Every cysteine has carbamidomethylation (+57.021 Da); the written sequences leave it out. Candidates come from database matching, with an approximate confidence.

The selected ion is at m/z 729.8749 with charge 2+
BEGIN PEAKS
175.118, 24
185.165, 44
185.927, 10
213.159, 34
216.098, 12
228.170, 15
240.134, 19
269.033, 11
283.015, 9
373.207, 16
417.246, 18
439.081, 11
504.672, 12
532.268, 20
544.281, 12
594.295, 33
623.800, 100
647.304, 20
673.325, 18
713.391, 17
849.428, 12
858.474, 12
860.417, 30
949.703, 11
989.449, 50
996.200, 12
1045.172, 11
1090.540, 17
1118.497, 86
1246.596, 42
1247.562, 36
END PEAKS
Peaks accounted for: 175.12 is y1 | 417.25 is y3 | 532.27 is y4 | 647.30 is y5 | 860.42 is y7 | 989.45 is y8 | 1118.50 is y9 | 1246.60 is y10 | 623.80 is y10²⁺ | 673.33 is y11²⁺ | 213.16 is b2 | 713.39 is b6 | 185.17 is a2 | 228.17 is internal-VK
Peptide call: IVKEENVDDIER, 99%
Modified residues: none
Elemental formula: C61H103N17O24
Theoretical neutral mass: 1457.7362 Da
Error: -0.6 ppm
Explained intensity: 67%
Bonds covered: 10 of 11
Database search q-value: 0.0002
Order not fixed by the main ion series: I10-E11

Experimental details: Organism of origin: Nicotiana benthamiana. Conditions of this sample: material: leaf; treatment: biotin labelling; time: 30 min; extract: streptavidin enrichment of biotinylated proteins. The proteins had been digested by trypsin. Which instrument and fragmentation? Q Exactive and HCD.